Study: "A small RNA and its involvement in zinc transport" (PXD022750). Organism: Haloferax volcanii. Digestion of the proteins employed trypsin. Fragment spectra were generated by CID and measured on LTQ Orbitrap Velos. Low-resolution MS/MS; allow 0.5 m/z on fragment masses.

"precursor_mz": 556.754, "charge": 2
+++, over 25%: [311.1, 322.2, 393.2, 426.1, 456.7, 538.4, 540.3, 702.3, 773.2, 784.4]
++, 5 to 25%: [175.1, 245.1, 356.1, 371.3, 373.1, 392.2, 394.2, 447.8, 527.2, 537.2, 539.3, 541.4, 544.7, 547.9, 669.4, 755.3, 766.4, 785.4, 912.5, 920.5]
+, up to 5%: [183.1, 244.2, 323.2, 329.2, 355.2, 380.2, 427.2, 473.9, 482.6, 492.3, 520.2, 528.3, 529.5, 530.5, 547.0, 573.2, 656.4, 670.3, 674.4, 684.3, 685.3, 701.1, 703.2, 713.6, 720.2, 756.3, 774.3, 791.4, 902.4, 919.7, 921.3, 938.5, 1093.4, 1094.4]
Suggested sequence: EAQDEFAFR [0.99]
Elemental formula: C49H69N13O17; Theoretical neutral mass: 1111.4934 Da; Explained intensity: 74%; Backbone bonds with an ion: 8 of 8; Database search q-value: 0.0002; Neutral mass: 1111.493 Da
Assignments: y1 (175.1) | y2 (322.2) | y3 (393.2) | y4 (540.3) | y5 (669.4) | y6 (784.4) | y7 (912.5) | y7^2 (456.7) | y8^2 (492.3) | b3 (329.2) | b5 (573.2) | b6 (720.2) | b7 (791.4) | b8 (938.5) | y6-18 (766.4) | y7-18^2 (447.8) | b2-18 (183.1) | b3-18 (311.1) | b4-18 (426.1) | b6-18 (702.3) | b7-18 (773.2) | b8-18 (920.5) | precursor-18^2 (547.9) | y3 isotope (394.2) | y4 isotope (541.4) | y5 isotope (670.3) | y6 isotope (785.4)